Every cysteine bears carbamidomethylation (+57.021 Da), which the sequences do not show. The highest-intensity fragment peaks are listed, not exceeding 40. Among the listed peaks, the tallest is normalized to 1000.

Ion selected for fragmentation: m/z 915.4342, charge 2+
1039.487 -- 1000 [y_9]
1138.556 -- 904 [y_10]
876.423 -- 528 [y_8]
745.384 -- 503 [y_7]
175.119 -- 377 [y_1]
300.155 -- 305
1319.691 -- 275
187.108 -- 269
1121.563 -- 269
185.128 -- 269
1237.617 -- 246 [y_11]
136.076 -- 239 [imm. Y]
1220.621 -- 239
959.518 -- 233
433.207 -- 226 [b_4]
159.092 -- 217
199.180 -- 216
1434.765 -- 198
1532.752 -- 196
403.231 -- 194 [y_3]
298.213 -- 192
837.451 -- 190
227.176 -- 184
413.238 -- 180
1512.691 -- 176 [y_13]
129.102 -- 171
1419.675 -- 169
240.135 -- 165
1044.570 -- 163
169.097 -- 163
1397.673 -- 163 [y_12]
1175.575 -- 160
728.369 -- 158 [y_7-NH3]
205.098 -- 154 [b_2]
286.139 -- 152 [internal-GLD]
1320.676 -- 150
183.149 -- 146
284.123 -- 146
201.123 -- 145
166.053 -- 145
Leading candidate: FGLDCVVYMGAVDVER
Posterior probability: 0.99
Next best: n/a
Formula: C80H124N20O25S2 | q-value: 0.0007

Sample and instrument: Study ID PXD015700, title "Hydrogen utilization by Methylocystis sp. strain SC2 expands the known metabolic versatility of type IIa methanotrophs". The sample material stems from Methylocystis hydrogenophila. Experimental condition: strain: SC2; material: cells. The protease here was trypsin. Measured on Q Exactive.